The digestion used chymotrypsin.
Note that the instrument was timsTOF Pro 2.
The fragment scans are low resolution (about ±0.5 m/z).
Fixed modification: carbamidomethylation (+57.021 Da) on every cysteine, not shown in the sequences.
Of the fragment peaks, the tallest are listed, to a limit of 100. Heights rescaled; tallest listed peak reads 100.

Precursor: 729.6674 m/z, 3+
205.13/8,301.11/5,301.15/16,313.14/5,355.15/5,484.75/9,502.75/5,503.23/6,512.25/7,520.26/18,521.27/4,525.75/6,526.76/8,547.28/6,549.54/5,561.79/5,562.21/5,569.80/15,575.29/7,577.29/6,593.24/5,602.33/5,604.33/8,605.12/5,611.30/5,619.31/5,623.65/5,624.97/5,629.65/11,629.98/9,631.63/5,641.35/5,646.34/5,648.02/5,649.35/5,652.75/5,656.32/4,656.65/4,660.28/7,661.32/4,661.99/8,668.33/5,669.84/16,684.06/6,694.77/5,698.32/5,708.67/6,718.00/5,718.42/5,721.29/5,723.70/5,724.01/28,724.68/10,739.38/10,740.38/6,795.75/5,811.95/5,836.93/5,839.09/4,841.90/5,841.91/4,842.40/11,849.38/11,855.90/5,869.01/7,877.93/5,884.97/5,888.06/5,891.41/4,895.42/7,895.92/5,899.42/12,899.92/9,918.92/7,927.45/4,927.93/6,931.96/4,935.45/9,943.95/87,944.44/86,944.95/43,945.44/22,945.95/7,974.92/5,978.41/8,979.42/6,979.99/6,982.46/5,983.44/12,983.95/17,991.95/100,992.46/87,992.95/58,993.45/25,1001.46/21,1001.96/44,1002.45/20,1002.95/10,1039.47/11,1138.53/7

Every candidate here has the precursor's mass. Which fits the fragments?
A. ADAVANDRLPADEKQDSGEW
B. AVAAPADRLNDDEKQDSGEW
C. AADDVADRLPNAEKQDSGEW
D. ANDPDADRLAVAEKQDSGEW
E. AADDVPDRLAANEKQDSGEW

D, that is, ANDPDADRLAVAEKQDSGEW. Matches among the b and y ions: 15 for A, 16 for B, 13 for C, 20 for D and 12 for E.

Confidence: confident
Annotated peaks:
- y1, 205.13
- b3, 301.15
- b9++, 484.75
- b10++, 520.26
- b11++, 569.80
- y5, 593.24
- y17+++, 629.65
- b13++, 669.84
- y6, 721.29
- p-H2O+++, 724.01
- y7, 849.38
- b17++, 899.42
- y17++, 943.95
- y8, 978.41
- y8 isotope, 979.42
- b19-NH3++ or b19-H2O++, 983.44
- b19++, 991.95
- y18++, 1001.96
- b10, 1039.47
- b11, 1138.53